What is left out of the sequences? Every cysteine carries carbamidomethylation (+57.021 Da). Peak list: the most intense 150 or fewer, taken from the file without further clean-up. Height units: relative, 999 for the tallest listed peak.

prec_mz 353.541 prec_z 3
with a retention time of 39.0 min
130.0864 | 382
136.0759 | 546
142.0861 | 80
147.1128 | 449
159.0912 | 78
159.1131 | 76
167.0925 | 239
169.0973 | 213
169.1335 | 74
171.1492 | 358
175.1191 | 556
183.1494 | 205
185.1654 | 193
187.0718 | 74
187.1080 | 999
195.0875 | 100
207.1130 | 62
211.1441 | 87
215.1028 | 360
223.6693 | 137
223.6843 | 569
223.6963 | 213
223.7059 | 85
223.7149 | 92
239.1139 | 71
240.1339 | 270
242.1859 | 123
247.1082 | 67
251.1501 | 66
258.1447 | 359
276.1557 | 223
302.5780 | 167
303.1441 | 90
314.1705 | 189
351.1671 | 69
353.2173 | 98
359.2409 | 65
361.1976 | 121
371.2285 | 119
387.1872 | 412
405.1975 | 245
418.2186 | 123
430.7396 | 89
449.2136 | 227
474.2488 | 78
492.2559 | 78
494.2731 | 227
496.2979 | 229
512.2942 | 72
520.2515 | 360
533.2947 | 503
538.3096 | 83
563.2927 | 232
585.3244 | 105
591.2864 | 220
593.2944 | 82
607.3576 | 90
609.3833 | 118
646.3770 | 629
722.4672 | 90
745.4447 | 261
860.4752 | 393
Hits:
* VVDVLKEEK: high, 99%
Formula: C47H83N11O16
Calculated mass: 1057.6019 Da
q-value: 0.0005
Species: Cajanus cajan
Precursor neutral mass: 1057.601 Da
Order not fixed by the main ion series: none
Annotated peaks:
147.1128,y1 +K
276.1557,y2 +E
405.1975,y3 +E
533.2947,y4 +K
646.3770,y5 +L
745.4447,y6 +V
860.4752,y7 +D
430.7396,y7++
314.1705,b3 +VVD
130.0864,y1-NH3
258.1447,y2-H2O
387.1872,y3-H2O
171.1492,a2
353.2173,int LKE-H2O
371.2285,int LKE

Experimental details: Organism(s): Cajanus cajan. Sample details: material: leaf. The digestion used trypsin. The instrument was Q Exactive HF.